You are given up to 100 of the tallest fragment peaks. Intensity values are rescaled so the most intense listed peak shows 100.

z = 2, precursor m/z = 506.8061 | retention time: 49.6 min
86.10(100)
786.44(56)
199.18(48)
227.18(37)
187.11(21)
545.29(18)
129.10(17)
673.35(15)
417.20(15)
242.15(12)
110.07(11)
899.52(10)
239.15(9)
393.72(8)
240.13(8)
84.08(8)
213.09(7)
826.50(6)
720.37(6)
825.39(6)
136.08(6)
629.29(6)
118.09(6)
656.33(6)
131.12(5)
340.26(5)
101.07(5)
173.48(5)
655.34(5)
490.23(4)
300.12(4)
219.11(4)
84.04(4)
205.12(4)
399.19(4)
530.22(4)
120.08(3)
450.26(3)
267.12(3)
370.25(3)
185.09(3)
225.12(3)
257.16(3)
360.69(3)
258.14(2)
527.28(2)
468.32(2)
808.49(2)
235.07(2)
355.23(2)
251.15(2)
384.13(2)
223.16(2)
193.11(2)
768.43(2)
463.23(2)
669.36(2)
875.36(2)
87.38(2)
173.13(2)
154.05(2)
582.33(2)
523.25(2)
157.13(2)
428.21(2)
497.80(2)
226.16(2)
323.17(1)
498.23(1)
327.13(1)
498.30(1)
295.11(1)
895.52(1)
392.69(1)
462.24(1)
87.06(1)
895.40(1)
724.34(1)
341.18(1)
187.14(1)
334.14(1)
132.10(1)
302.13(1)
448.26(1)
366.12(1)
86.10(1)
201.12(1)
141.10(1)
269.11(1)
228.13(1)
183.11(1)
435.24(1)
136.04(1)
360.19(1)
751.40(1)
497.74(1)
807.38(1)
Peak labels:
118.09 → y1
205.12 → y2
417.20 → y4
545.29 → y5
673.35 → y6
786.44 → y7
393.72 → y7++
899.52 → y8
450.26 → y8++
227.18 → b2
340.26 → b3
468.32 → b4
808.49 → b7
895.52 → b8
448.26 → b8++
187.11 → y2-H2O
302.13 → y3-H2O
399.19 → y4-H2O
527.28 → y5-H2O
655.34 → y6-H2O
656.33 → y6-NH3
768.43 → y7-H2O
199.18 → a2
497.80 → parent-H2O++
498.30 → parent-NH3++
185.09 → internal PD-CO
213.09 → internal PD
226.16 → internal KP
242.15 → internal LQ
257.16 → internal QK
300.12 → internal PDS
341.18 → internal KPD
355.23 → internal LLQ
370.25 → internal LQK
428.21 → internal KPDS
84.04 → imm(Q-NH3)
84.08 → imm(K-NH3)
86.10 → imm(L/I)
101.07 → imm(Q)
Shortlist: {"ILLQKPDSV": "99%"}
Modified residues: none
Calculated monoisotopic mass: 1011.5964 Da
Intensity explained: 72%
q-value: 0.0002
Protein match: Regulator of G-protein signaling 5 (RGS5, O15539)
Protein's organism: Homo sapiens
Observed mass: 1011.598 Da

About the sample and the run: Sample origin: Homo sapiens. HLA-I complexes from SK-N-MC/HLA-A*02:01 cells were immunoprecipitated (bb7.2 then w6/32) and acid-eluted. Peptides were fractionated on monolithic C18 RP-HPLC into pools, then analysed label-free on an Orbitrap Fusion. The analysis was done without digesting the sample with a protease. Instrument = Orbitrap Fusion; fragmentation = HCD.